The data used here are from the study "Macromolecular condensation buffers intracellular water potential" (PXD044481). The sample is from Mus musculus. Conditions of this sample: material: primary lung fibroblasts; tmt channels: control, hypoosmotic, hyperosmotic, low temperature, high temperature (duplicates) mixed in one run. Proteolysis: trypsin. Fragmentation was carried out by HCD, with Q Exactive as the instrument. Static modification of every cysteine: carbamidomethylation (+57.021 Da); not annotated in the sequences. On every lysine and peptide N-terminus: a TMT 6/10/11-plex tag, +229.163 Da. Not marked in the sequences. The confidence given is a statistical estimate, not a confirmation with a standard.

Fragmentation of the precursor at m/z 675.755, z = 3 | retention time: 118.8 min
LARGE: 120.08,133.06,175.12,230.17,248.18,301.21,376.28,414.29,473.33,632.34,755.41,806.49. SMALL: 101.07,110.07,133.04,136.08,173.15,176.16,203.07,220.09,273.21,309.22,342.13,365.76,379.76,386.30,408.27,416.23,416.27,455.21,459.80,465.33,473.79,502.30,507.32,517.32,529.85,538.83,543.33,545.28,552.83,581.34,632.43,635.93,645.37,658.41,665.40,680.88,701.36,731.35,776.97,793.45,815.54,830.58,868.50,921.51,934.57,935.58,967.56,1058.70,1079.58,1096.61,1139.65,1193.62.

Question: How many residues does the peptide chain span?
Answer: The peptide has 12 residues.

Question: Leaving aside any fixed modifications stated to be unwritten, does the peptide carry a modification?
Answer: No.

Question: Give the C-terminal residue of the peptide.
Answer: K (lysine).

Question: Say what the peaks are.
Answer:
  230.17 whole tag
  473.33 y2
  301.21 b1
  414.29 b2
  755.41 b5
  376.28 y1
  806.49 y10 2+
  273.21 a1
  342.13 int PED
  465.33 y4 2+
  386.30 a2
  776.97 b10 2+
  868.50 b6
  635.93 y7 2+
  1058.70 y5
  529.85 y5 2+
  1096.61 b8
  830.58 y3
  455.21 int LPED
  967.56 b7

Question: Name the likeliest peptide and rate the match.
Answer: ALPEDLVEVKPK
Certainty: very strong, 99%

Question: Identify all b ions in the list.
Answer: b1, b2, b5, b6, b7, b8 and b10.